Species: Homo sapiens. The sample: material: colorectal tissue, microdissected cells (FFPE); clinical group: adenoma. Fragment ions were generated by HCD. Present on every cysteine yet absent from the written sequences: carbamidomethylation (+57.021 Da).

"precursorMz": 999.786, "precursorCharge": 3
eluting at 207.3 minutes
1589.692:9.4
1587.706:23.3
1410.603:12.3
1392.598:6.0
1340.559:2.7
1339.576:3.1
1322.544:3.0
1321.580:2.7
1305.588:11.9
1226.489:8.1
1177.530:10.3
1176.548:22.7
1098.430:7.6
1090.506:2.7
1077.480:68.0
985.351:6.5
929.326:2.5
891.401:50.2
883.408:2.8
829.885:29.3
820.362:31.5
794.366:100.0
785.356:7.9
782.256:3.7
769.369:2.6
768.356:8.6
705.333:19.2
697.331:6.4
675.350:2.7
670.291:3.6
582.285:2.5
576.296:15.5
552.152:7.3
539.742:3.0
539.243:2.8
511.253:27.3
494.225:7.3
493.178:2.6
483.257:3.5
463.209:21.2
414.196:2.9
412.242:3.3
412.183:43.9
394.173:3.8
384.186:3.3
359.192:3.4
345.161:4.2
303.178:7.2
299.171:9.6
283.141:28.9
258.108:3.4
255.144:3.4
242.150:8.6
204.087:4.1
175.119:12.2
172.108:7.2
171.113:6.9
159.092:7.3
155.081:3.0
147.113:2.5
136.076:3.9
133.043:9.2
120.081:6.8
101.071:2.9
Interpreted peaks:
immonium Q: 101.071
immonium F: 120.081
immonium C(cam): 133.043
int(PG): 155.081
immonium W: 159.092
int(GL): 171.113
y_1+: 175.119
int(LQ): 242.150
int(QE): 258.108
int(PGQ): 283.141
int(QGL): 299.171
y_2+: 303.178
int(PGQE): 412.183
int(GQEV): 414.196
y_3+: 463.209
int(PGQEV): 511.253
y_8++: 539.243
y_8++ iso1: 539.742
b_5+: 552.152
y_4+: 576.296
int(PGQEVW): 697.331
y_5+: 705.333
b_7-H2O+: 782.256
y_13-H2O++: 785.356
y_13++: 794.366
y_6+: 820.362
y_14++: 829.885
y_7+: 891.401
b_9+: 985.351
y_8+: 1077.480
b_10+: 1098.430
y_9+: 1176.548
b_11+: 1226.489
y_10+: 1305.588
b_12-H2O+: 1321.580
b_12-NH3+: 1322.544
b_12+: 1339.576
b_13-H2O+: 1392.598
b_13+: 1410.603
Likeliest peptide: SSCGCTFQGLQLAPGQEVWADELCQR (very high, 99%)
Formula: C125H193N37O43S3; Cleavages seen: 16 of 25; Protein match: IgGFc-binding protein (FCGBP, Q9Y6R7); Species: Homo sapiens; Residues whose order the peaks leave open: S1-C5, T6-G9, P14-Q16